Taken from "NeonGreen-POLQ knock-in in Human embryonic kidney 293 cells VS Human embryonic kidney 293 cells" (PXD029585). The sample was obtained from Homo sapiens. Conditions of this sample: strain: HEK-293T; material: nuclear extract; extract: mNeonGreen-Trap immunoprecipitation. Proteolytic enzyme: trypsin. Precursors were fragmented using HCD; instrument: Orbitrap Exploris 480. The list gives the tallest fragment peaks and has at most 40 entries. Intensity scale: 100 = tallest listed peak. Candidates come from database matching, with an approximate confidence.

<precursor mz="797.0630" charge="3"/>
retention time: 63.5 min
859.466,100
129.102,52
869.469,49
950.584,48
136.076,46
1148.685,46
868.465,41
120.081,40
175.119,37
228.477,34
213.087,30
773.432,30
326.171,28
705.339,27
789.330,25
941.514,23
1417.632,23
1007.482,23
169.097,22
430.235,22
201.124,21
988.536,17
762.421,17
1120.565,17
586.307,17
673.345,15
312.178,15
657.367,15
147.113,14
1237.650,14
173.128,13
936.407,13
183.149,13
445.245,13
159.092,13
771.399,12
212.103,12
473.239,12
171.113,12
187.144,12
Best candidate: DRLLSEGVCTNDNIPSVSSINR - about even, 60%
Measured neutral mass: 2388.167 Da
Interpreted peaks:
y1 175.119
y8^2+ 430.235
y6-18 657.367
b7 771.399
y8 859.466
b13 1417.632